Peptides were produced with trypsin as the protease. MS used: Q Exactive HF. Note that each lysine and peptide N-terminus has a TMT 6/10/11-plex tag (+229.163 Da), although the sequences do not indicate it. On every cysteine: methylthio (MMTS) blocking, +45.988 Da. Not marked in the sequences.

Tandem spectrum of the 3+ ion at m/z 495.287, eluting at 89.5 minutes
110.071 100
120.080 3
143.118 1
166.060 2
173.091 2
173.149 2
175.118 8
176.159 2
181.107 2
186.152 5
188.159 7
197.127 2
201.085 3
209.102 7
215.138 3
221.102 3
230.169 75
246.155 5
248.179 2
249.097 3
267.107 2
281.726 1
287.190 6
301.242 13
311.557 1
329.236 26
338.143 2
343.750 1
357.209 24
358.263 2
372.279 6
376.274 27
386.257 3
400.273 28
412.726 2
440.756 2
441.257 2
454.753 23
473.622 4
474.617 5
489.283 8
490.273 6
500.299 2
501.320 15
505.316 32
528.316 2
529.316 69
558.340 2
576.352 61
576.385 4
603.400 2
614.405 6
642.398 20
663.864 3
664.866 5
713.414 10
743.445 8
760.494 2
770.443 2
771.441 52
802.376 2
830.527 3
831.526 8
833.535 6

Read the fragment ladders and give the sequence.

Precursor neutral mass is 1482.839 Da (m/z 495.287, charge state 3+).

y series, reading in from the C-terminus, initial value water plus a proton (19.018):
y1 376.274: +357.256 = K(+229.16)
y2 505.316: +129.042 = E
y3 576.352: +71.036 = A
y4 713.414: +137.062 = H
End of the y ladder to MH+: 770.43 = an unresolved gap

The b-ion series, read from the N-terminus, with a start of 1.007 (one proton):
b1 329.236: +328.229 = V with the terminal +229.16
b2 400.273: +71.037 = A
b3 529.316: +129.043 = E
b4 642.398: +113.082 = L/I
b5 771.441: +129.043 = E

So the match is VAEIEHAEK, and its mass works out to 1482.845 Da. Telling L from I takes more than these masses.

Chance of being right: 99%
Identified fragments: y1+ (376.274); y2+ (505.316); y3+ (576.352); y4+ (713.414); y4++ (357.209); b1+ (329.236); b2+ (400.273); b3+ (529.316); b4+ (642.398); b5+ (771.441); b6++ (454.753); b7++ (490.273); y1-H2O+ (358.263); y3-H2O+ (558.340); y5-H2O++ (412.726); a1+ (301.242); a2+ (372.279); a3+ (501.320); a4+ (614.405); a5+ (743.445); prec-H2O+++ (489.283); int. AE-CO (173.091); int. HA-CO (181.107); int. AE (201.085); int. HA (209.102); int. EH-H2O (249.097); int. EH (267.107); int. EHA (338.143); immonium H (110.071); cleaved tag (230.169)